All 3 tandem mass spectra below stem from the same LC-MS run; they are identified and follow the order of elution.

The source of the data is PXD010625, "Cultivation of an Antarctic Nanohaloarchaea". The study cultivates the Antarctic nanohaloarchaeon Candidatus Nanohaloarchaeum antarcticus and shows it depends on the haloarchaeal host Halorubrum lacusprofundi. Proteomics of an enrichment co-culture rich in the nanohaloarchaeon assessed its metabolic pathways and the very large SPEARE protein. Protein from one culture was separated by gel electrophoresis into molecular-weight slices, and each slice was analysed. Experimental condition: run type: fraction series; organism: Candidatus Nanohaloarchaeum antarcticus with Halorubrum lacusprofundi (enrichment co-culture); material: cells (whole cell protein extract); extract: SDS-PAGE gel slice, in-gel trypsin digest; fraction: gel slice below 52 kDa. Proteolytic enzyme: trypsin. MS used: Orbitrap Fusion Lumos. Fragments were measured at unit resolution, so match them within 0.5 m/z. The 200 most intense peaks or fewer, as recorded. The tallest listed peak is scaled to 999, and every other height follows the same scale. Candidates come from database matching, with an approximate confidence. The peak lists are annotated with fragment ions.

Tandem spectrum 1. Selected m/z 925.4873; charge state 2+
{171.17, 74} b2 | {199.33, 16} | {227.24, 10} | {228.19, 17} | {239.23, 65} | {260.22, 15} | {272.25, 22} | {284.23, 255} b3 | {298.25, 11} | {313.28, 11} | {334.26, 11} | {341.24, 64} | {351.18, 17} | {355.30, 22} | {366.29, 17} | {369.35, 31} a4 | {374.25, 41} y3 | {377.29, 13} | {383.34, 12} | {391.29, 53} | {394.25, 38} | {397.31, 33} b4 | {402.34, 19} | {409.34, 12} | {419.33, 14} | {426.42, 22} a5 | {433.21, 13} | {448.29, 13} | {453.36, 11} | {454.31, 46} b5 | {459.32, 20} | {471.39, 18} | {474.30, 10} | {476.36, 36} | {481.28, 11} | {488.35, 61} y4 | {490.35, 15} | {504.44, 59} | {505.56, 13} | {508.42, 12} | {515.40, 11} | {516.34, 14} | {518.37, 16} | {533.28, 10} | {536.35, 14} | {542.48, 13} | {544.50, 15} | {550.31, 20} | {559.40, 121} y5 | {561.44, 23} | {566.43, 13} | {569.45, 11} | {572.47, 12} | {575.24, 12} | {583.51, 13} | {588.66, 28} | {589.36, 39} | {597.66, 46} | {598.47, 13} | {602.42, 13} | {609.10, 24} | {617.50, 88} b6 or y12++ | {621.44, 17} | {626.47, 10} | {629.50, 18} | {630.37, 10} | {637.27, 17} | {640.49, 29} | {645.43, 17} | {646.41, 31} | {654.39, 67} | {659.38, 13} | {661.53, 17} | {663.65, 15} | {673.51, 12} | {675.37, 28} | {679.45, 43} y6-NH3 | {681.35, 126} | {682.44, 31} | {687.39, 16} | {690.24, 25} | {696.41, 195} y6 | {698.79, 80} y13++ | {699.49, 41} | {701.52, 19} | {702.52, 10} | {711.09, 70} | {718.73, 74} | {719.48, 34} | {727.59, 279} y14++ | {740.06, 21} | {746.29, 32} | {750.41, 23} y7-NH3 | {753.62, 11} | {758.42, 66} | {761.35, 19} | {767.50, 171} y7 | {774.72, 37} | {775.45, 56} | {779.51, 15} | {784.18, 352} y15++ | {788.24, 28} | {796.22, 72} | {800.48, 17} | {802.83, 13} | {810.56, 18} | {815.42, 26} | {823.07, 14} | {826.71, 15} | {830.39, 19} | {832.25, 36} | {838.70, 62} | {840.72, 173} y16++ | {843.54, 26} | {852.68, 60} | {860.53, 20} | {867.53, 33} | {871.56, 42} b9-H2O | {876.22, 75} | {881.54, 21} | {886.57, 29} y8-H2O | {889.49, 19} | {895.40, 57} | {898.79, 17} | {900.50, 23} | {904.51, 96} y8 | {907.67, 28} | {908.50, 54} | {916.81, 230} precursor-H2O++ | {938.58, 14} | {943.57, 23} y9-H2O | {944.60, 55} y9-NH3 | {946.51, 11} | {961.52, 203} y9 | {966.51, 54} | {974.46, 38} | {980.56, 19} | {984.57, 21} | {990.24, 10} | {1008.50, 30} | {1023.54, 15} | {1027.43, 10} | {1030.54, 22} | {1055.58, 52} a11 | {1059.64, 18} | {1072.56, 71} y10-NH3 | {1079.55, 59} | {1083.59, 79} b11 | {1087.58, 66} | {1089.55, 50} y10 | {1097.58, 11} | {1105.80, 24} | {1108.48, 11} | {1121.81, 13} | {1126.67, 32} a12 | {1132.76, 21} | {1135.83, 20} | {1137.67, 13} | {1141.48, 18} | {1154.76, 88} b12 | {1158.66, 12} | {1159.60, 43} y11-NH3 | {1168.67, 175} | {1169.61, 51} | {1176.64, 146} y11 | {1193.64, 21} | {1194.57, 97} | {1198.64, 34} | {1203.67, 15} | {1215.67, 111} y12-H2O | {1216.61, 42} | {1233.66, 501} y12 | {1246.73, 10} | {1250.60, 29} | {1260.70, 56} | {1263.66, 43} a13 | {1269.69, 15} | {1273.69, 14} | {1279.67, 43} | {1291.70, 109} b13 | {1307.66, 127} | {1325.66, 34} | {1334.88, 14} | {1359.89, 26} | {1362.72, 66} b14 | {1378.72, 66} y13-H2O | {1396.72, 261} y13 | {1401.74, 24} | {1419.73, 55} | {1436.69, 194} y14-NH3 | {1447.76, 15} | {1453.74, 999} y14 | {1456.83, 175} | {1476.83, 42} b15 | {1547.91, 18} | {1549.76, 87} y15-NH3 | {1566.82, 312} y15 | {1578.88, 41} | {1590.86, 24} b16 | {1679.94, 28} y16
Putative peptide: VAIIGYGSQGHAHANNLK (very strong)
Matched intensity: 58%
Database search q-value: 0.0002

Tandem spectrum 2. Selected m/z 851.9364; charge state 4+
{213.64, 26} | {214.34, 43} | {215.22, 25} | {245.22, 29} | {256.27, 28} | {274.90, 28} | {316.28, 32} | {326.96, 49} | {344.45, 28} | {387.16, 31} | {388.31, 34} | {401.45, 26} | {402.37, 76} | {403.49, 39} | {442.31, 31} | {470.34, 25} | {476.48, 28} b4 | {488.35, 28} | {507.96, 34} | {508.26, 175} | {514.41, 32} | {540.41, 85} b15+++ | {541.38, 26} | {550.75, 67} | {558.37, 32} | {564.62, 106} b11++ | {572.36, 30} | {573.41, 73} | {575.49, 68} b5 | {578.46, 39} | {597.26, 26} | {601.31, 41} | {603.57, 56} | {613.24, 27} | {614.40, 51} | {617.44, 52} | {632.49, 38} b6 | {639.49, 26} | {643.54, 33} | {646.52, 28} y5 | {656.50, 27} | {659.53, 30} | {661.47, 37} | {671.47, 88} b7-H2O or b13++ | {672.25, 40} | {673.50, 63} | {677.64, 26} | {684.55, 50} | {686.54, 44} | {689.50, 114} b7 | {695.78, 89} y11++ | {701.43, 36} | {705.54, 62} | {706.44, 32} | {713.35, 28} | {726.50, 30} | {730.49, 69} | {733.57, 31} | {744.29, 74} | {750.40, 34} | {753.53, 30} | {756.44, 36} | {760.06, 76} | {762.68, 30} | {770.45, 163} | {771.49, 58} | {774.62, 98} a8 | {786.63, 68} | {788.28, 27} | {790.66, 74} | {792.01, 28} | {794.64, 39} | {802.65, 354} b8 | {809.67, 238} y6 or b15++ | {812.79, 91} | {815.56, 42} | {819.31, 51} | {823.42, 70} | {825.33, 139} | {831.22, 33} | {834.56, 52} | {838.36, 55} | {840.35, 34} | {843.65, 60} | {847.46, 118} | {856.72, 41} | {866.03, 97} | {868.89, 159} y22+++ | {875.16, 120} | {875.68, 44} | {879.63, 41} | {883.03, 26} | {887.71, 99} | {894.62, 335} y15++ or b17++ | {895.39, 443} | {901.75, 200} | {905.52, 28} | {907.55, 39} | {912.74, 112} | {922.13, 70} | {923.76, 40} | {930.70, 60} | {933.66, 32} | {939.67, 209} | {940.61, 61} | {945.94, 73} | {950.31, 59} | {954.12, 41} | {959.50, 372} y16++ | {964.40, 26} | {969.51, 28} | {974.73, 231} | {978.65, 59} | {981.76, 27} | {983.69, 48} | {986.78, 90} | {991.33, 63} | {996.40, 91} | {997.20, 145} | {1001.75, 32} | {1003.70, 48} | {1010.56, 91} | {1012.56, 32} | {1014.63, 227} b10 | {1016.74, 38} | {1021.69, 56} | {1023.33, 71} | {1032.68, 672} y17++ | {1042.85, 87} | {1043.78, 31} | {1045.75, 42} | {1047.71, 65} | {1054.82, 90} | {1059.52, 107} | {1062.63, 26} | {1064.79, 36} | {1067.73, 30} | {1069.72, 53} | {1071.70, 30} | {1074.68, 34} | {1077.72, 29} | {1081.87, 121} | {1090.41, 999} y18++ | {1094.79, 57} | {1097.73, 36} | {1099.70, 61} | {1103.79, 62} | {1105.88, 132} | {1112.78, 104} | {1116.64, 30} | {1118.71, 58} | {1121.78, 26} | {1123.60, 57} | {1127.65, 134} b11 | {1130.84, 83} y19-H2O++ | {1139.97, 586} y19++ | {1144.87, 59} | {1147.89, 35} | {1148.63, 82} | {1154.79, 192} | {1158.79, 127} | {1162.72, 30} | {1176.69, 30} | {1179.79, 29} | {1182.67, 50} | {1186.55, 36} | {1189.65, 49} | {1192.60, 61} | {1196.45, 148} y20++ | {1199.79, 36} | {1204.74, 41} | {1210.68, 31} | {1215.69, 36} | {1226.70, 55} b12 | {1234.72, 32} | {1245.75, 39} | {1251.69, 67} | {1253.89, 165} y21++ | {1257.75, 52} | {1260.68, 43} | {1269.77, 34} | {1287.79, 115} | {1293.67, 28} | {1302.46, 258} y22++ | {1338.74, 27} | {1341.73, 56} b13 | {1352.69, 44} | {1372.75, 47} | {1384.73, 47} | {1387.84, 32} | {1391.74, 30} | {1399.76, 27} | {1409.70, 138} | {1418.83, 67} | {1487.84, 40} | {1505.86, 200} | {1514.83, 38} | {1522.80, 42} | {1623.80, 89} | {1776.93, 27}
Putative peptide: SHHNVGGLPDIVDFEGIVEPVRDLYKDEVR (very strong)
Matched intensity: 35%
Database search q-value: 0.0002

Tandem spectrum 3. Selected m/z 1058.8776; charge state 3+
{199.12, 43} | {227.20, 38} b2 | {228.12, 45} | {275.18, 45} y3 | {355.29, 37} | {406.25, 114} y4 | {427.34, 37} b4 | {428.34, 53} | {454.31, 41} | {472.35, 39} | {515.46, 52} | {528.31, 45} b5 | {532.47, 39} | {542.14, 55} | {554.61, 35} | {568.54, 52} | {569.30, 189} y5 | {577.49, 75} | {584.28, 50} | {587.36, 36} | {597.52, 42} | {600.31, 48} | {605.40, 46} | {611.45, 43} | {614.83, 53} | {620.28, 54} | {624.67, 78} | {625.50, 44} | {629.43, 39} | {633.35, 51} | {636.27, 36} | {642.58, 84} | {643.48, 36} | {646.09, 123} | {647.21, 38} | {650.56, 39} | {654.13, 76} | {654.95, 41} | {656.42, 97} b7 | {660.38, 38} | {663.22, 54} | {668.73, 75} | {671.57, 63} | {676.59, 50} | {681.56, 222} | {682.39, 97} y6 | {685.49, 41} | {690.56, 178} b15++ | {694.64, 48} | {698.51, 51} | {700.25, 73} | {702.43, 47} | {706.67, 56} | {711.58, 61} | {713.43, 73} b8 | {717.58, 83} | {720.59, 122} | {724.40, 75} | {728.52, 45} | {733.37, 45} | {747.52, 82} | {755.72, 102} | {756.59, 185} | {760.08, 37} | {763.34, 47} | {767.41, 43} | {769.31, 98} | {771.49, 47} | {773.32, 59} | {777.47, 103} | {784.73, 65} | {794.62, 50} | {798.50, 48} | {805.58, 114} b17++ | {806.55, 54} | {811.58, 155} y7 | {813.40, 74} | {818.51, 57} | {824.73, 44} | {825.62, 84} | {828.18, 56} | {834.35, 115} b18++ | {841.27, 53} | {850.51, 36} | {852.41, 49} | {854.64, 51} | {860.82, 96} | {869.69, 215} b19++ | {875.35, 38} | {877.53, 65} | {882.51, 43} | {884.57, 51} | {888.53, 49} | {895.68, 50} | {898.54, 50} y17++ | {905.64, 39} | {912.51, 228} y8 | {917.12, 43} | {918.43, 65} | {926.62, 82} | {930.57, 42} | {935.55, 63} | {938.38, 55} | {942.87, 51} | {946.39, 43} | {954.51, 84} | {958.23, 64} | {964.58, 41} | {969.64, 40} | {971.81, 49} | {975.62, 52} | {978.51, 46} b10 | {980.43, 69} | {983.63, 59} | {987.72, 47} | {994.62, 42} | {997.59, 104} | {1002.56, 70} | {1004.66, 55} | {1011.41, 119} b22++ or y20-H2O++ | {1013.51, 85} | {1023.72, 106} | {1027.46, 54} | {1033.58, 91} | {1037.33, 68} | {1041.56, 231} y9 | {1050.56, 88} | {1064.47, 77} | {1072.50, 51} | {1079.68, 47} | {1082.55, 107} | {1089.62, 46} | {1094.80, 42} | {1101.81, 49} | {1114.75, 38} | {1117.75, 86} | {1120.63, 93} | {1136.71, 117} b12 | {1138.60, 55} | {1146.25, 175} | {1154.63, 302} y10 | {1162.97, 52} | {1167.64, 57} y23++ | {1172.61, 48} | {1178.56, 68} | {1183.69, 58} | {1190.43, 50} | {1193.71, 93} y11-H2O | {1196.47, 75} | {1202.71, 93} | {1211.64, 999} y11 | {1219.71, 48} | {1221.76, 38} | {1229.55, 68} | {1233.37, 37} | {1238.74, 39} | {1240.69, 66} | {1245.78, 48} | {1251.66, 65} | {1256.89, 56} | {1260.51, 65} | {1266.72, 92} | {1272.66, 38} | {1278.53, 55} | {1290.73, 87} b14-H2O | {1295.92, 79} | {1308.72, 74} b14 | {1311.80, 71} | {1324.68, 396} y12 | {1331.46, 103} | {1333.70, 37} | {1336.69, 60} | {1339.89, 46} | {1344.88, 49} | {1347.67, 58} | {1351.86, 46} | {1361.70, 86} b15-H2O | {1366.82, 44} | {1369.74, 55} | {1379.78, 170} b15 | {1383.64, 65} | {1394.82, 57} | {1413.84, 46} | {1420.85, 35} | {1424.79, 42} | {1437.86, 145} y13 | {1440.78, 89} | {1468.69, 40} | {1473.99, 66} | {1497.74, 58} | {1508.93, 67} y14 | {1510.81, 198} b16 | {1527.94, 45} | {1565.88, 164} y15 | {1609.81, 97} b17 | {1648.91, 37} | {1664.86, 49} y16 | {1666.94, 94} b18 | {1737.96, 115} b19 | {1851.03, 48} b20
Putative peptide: LIAETGAGQHGTATAMVGALLGLETEIYMGAK (very strong)
Matched intensity: 36%
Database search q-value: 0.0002